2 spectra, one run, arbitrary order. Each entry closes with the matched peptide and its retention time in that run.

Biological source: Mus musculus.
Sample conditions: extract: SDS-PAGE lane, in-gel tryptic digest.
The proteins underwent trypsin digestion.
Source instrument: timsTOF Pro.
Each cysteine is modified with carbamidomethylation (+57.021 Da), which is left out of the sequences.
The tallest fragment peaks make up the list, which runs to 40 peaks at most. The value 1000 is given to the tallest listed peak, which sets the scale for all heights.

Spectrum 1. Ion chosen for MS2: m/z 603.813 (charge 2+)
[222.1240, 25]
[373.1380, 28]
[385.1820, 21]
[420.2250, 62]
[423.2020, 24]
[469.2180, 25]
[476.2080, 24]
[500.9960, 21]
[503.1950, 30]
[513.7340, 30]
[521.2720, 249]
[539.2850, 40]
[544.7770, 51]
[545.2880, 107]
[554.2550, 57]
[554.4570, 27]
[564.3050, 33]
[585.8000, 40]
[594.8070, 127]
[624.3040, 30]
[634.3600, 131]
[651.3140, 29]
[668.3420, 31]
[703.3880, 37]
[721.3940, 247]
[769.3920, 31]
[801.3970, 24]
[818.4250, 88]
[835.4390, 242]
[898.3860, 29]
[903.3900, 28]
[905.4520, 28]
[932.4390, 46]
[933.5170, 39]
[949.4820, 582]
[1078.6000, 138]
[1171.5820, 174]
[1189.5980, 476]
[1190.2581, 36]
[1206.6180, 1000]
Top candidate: EKNNSITSSAR, firm
Fragment ions:
y4 420.2250
y5 521.2720
y6 634.3600
y7 721.3940
y8 835.4390
y9 949.4820
y7-H2O 703.3880
b6-H2O 668.3420
b7-H2O 769.3920
p-H2O²⁺ 594.8070
p 1206.6180
Eluted at 6.7 min

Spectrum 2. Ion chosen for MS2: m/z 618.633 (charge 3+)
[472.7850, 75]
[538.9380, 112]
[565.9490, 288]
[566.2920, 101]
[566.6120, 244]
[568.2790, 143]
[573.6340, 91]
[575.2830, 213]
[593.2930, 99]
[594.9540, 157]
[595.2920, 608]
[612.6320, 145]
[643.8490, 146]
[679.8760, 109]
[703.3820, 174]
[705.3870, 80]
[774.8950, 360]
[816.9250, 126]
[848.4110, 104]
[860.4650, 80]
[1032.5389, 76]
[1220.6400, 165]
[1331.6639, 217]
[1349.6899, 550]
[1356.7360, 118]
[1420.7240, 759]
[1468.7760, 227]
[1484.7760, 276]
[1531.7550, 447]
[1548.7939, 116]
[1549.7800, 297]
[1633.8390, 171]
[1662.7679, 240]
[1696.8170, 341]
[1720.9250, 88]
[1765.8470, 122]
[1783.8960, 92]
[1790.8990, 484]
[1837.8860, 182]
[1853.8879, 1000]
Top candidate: ASM[Oxidation]QAEM[Oxidation]ELKKEEAAR, firm
Fragment ions:
y5 575.2830
y6 703.3820
y8²⁺ 472.7850
y10 1220.6400
y11 1349.6899
y12 1420.7240
y13 1548.7939
y13²⁺ 774.8950
y14²⁺ 848.4110
y14³⁺ 565.9490
y15³⁺ 594.9540
y11-H2O 1331.6639
y13-CH4SO 1484.7760
y13-NH3 1531.7550
y15-NH3 1765.8470
b15-NH3 1662.7679
p-H2O³⁺ 612.6320
p 1853.8879
Eluted at 12.6 min